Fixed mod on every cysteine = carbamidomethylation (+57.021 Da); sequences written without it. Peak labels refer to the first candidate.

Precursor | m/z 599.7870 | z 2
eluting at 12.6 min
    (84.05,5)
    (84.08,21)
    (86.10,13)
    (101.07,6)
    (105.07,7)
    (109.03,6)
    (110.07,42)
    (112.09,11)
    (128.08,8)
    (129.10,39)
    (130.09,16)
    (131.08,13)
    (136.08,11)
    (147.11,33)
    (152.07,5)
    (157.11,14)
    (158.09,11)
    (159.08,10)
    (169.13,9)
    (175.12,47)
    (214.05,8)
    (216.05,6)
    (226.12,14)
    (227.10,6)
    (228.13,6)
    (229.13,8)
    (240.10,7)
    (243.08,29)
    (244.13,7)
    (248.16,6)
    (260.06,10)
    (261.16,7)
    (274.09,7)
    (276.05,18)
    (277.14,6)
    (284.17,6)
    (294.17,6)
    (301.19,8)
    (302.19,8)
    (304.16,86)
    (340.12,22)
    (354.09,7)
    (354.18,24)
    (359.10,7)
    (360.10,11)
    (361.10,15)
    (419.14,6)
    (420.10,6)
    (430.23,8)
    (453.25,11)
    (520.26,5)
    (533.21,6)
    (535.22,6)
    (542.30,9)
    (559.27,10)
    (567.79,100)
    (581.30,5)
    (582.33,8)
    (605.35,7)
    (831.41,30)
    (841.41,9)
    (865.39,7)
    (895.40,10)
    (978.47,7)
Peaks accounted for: 175.12 is y1; 304.16 is y2; 294.17 is b2; 520.26 is b4; 895.40 is b7; 157.11 is y1-H2O; 158.09 is y1-NH3; 841.41 is y7-CH4SO; 978.47 is y8-CH4SO; 277.14 is b2-NH3; 831.41 is b7-CH4SO; 567.79 is prec-CH4SO++; 84.05 is imm(E-H2O); 86.10 is imm(L/I); 110.07 is imm(H); 112.09 is imm(R-NH3)
ID: RHPEIM[Oxidation]DER
Chance of being right: 98%
Modified residues: oxidation on M6
Formula: C48H79N17O17S
Theoretical neutral mass: 1197.5561 Da
Intensity explained: 44%
From protein: NADH dehydrogenase [ubiquinone] 1 beta subcomplex subunit 10 (ndub-10, Q93831)
Position in protein: 171-179
Observed mass: 1197.559 Da
Order not shown by the fragments: R1-H2, P3-E4, I5-D7

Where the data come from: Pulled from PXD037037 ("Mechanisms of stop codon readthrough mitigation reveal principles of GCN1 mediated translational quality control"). Species listed for the study: Caenorhabditis elegans and Homo sapiens. Digest: trypsin. MS/MS on Q Exactive HF, fragmentation by HCD.